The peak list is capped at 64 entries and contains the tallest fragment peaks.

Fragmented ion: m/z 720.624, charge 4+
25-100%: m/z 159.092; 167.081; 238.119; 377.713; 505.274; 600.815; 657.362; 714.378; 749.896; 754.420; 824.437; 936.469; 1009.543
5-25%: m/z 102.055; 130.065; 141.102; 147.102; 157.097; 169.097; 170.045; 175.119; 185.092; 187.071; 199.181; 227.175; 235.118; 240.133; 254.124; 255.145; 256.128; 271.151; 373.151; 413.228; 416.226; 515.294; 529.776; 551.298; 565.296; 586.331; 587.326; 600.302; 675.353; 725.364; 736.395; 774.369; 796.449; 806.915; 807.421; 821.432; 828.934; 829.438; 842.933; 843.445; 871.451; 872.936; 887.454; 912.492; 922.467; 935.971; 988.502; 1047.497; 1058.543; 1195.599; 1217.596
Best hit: NRPGTAGAVPHAALNAWGEPSAPAAVGSPR
Est. probability: 99%
Next best: none close
Chemical formula: C125H195N41O38
Bonds covered: 20 of 29
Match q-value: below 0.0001
Protein: Uncharacterized protein (CHLRE_09g389150v5, A0A2K3DDM6)
Protein positions: 66-95
Protein's organism: Chlamydomonas reinhardtii
Measured neutral mass: 2878.467 Da
Stretches of unproven order: P3-A8, P10-H11, L14-N15, G27-P29
Matched peaks:
- imm. E, 102.055
- AP-CO internal, 141.102
- VG internal, 157.097
- imm. W, 159.092
- PS-H2O internal, 167.081
- AP internal, 169.097
- y1, 175.119
- PS internal, 185.092
- GE internal, 187.071
- PH internal, 235.118
- PGT-H2O internal, 238.119
- APA internal, 240.133
- b2-NH3, 254.124
- y2-NH3, 255.145
- PGT internal, 256.128
- b2, 271.151
- WGE internal, 373.151
- y8²⁺, 377.713
- y9²⁺, 413.228
- y4, 416.226
- y11²⁺, 505.274
- y5, 515.294
- b11²⁺, 529.776
- b12²⁺, 565.296
- y6, 586.331
- b13²⁺, 600.815
- y7, 657.362
- b15²⁺, 714.378
- b8, 725.364
- b16²⁺, 749.896
- y8, 754.420
- b9-NH3, 807.421
- b9, 824.437
- b17²⁺, 842.933
- b18²⁺, 871.451
- y10, 912.492
- y29³⁺, 922.467
- b19²⁺, 935.971
- b19²⁺ isotope, 936.469
- y11, 1009.543
- b11, 1058.543
- y13, 1195.599

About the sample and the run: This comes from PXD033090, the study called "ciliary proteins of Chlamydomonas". Taxon: Chlamydomonas reinhardtii. Experimental condition: strain: 21gr (CC-1690, mt+); genotype: wild type; material: cilia. For digestion, trypsin was used. Precursors were fragmented using HCD; instrument: Q Exactive HF.